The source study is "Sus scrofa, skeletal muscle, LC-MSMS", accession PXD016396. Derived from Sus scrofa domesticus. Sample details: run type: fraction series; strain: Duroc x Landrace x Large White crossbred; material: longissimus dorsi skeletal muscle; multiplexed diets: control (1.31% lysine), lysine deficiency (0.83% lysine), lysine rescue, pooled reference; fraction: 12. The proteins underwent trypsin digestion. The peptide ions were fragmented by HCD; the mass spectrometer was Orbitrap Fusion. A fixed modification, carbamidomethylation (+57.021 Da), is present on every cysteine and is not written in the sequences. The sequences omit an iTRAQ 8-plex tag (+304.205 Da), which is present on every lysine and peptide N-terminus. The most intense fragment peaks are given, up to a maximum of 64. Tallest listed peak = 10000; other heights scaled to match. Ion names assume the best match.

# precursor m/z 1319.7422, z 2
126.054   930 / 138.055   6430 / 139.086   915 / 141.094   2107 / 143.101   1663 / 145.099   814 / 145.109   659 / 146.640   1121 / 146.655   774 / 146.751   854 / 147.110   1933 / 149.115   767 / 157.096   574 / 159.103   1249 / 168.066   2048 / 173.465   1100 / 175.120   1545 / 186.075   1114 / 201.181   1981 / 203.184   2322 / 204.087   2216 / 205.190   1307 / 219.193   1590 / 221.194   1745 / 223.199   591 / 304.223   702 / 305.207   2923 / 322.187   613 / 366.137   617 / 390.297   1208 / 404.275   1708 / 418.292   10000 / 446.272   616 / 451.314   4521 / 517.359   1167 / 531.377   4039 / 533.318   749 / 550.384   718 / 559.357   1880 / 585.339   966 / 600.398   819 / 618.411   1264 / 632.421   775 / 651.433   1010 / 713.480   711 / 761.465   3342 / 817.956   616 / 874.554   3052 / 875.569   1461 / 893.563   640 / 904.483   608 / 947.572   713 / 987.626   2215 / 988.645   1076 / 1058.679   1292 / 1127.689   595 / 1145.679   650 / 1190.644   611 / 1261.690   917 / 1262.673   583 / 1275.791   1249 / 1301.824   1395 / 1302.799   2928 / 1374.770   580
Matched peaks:
y1 +K: 451.314
y2 +V: 550.384
y3 +T: 651.433
y5 +EL: 893.563
b1 +L: 418.292
b2 +I: 531.377
b3 +S: 618.411
b6 +LTD: 947.572
b8 +EN: 1190.644
b9 +A: 1261.690
b10 +L: 1374.770
b3-H2O: 600.398
b4-H2O: 713.480
a1: 390.297
Ranked matches:
  LISLTDENALAGNEELTVK	secure
Chemical formula: C101[13C]14H196N28[15N]2O39; Precursor error: +0.5 ppm; Bond coverage: 11 of 18; Neutral mass: 2637.470 Da